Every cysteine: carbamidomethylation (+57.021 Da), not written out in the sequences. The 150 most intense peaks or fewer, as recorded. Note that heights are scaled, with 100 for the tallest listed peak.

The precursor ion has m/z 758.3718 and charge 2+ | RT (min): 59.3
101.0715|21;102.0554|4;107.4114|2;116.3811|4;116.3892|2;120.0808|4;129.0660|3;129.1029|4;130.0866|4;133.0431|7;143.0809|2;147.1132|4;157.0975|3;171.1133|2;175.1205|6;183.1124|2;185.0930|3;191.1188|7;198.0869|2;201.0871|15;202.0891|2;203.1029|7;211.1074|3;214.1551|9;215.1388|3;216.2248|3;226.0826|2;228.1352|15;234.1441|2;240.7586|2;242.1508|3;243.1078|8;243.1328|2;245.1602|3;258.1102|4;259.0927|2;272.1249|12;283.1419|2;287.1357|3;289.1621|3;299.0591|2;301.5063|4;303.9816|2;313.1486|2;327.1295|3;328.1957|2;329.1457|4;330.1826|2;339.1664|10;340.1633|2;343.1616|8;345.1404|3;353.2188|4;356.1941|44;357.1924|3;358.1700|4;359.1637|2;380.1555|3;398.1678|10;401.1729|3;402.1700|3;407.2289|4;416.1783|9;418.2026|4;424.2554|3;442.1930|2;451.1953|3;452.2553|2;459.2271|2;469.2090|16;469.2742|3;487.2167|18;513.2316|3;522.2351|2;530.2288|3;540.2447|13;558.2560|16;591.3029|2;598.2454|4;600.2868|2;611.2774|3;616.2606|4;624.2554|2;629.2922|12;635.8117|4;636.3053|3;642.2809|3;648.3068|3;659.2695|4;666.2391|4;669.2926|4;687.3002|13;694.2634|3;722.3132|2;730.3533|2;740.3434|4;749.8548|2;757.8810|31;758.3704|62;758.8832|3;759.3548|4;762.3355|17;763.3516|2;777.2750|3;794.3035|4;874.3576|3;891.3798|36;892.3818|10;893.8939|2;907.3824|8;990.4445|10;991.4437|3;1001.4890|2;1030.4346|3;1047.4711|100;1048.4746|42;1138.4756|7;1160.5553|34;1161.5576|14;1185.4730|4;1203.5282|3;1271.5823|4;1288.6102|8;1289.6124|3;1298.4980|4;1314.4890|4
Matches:
- LNQIGVENTEENR [confident, 99%]
Mods: none | Elemental formula: C61H102N20O25 | Calculated monoisotopic mass: 1514.7325 Da | Precursor error: -2.3 ppm | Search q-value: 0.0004 | Protein: Fructose-bisphosphate aldolase (ALDOC, A0A8V1AIR0) | Organism: Gallus gallus
Interpreted peaks: immonium Q = 101.0715; immonium E = 102.0554; internal-GV-CO = 129.1029; internal-GV = 157.0975; internal-IG = 171.1133; y1+ = 175.1205; b2-NH3+ = 211.1074; internal-QI-CO = 214.1551; b2+ = 228.1352; internal-QI = 242.1508; internal-NQ = 243.1078; internal-EE = 259.0927; y2+ = 289.1621; internal-ENT-H2O = 327.1295; a3+ = 328.1957; b3-NH3+ = 339.1664; internal-VEN = 343.1616; internal-ENT = 345.1404; b3+ = 356.1941; y3-NH3+ = 401.1729; y3+ = 418.2026; b4-NH3+ = 452.2553; b4+ = 469.2742; y8-NH3++ = 487.2167; y4-NH3+ = 530.2288; y11-H2O++ = 635.8117; y11-NH3++ = 636.3053; y5+ = 648.3068; precursor-NH3++ = 749.8548; precursor++ = 758.3704; y6+ = 762.3355; y7-NH3+ = 874.3576; y7+ = 891.3798; y7+ isotope = 892.3818; y8+ = 990.4445; y8+ isotope = 991.4437; y9-NH3+ = 1030.4346; y9+ = 1047.4711; y9+ isotope = 1048.4746; y10+ = 1160.5553; y10+ isotope = 1161.5576; y11-NH3+ = 1271.5823; y11+ = 1288.6102; y11+ isotope = 1289.6124

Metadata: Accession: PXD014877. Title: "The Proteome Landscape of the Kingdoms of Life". Experimental condition: organism: Gallus gallus; fraction: high-pH fraction 7. The digestion used trypsin. Precursors were fragmented using HCD; instrument: Q Exactive.